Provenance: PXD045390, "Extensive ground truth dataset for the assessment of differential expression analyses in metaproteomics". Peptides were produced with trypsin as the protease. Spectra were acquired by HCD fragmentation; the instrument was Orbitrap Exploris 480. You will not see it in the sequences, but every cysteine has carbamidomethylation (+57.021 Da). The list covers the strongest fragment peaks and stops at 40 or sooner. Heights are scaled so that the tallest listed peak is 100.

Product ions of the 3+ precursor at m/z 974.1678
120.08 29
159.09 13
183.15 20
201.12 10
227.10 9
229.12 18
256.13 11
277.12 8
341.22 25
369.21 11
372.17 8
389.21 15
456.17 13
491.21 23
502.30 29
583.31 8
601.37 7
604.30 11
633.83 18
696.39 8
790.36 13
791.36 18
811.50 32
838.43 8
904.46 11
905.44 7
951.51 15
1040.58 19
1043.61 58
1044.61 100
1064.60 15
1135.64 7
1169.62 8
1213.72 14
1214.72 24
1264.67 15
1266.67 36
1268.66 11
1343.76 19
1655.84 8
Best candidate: TGPIPDGSIIIAEFENPEGGDPLVLNQK
Confidence: 0.99
Elemental formula: C130H206N32O44 | Theoretical neutral mass: 2919.4866 Da | Error: -1.7 ppm | Bond coverage: 14 of 27 | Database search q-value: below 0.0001 | Source protein: Lipoprotein (RL1581, Q1MIY4) | Precursor neutral mass: 2919.482 Da
Fragment ions: 120.08 immonium F, 256.13 b(3), 341.22 a(4), 369.21 b(4), 389.21 y(3), 456.17 int PEGGD, 502.30 y(4), 583.31 int PDGSII, 601.37 y(5), 633.83 y(12)^2, 811.50 y(7), 838.43 b(9), 951.51 b(10), 1040.58 y(10), 1064.60 b(11), 1135.64 b(12), 1169.62 y(11), 1264.67 b(13), 1266.67 y(12)
Apparently also in the isolation window: DLFDIEGLPTTAGSVVLAK, charge 2, m/z 973.53; its peaks: 229.12 b(2), 491.21 b(4), 604.30 b(5), 790.36 b(7), 1043.61 y(11), 1213.72 y(13)